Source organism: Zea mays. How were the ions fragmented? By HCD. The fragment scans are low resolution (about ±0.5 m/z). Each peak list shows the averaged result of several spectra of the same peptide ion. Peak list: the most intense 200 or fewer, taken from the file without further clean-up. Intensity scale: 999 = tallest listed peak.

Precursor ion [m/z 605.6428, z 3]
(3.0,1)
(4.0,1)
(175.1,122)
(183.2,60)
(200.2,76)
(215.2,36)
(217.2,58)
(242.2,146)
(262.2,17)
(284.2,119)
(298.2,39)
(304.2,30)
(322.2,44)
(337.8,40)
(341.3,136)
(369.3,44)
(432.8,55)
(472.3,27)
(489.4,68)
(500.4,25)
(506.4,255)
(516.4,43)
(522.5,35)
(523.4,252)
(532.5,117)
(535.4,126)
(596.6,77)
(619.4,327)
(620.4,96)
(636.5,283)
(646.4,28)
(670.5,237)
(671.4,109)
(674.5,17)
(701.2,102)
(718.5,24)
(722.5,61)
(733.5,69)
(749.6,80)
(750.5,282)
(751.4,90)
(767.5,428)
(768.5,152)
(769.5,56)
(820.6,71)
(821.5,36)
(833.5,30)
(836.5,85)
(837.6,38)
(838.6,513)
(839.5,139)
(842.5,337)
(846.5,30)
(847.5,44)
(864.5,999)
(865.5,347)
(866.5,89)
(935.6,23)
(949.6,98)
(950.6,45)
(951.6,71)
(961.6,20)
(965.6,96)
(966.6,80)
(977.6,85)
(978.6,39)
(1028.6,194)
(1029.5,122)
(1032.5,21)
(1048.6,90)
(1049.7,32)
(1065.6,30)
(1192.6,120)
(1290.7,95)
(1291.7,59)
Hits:
1) FRSDLMNIAMTTLSSK (confidence 99%)
PTMs: none
Chemical formula: C77H131N21O25S2
Intensity explained: 58%
Stretches of unproven order: F1-D4, T12-K16
Interpreted peaks:
mz,ion
864.5,b7
838.6,y8
767.5,y7
865.5,b7+i
619.4,b5
636.5,y6
750.5,b6
506.4,b4
768.5,y7+i
839.5,y8+i
535.4,y5
949.6,a8
620.4,b5+i
1048.6,b9
751.4,b6+i
977.6,b8
836.5,a7
951.6,y9
820.6,y8-H2O
733.5,b6-NH3
722.5,a6
217.2,y2-NH3
432.8,b7^2
847.5,b7-NH3
978.6,b8+i
1049.7,b9+i
1065.6,y10
846.5,b7-H2O
646.4,y12-H2O^2